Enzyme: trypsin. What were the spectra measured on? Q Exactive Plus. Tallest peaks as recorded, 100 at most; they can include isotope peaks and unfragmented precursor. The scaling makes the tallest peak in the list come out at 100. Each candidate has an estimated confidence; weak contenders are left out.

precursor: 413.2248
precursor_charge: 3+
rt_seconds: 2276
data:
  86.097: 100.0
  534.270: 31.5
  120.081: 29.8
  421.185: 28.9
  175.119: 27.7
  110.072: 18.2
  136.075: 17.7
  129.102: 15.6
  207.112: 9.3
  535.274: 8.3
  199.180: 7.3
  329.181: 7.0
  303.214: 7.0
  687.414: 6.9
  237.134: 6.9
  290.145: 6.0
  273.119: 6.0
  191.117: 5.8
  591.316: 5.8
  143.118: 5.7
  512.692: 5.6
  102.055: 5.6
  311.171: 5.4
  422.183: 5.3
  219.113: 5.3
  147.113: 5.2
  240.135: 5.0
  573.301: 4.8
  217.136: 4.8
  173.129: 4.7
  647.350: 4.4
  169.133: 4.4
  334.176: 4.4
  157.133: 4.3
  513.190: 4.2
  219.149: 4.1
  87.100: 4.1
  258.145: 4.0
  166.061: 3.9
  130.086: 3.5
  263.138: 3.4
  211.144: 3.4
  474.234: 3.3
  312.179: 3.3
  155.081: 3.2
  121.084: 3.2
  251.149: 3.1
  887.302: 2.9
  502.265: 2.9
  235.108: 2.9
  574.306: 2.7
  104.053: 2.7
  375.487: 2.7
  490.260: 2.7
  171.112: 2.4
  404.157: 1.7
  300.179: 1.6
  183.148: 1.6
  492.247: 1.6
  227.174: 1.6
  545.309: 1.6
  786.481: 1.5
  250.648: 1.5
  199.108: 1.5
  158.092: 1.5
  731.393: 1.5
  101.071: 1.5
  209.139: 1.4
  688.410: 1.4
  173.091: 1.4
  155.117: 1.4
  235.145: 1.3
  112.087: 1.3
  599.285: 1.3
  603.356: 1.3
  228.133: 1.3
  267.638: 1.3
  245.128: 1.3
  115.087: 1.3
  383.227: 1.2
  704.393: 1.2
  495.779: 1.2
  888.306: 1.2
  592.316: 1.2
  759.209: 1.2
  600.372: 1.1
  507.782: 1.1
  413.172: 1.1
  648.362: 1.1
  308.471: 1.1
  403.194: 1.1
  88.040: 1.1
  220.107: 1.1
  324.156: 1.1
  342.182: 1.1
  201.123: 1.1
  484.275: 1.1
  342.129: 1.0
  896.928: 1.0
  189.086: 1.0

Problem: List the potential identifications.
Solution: EKYVAILMDR
Probability correct: 99%
Close rivals: nothing close

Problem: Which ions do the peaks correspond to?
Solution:
mz,ion
86.097,immonium L/I
534.270,y4
421.185,y3
175.119,y1
136.075,immonium Y
535.274,y4 M+1
199.180,internal IL-CO
290.145,y2
273.119,y2-NH3
591.316,b5
143.118,internal VA-CO
102.055,a1
240.135,b2-H2O
573.301,b5-H2O
647.350,y5
334.176,internal YVA
87.100,immonium L/I M+1
258.145,b2
263.138,internal YV
502.265,b4-H2O
574.306,b5-H2O M+1
104.053,immonium M
171.112,internal VA
404.157,y3-NH3
227.174,internal IL
158.092,y1-NH3
235.145,internal YV-CO
112.087,immonium R-NH3
267.638,y4 2+
704.393,b6
592.316,b5 M+1
403.194,b3-H2O
88.040,immonium D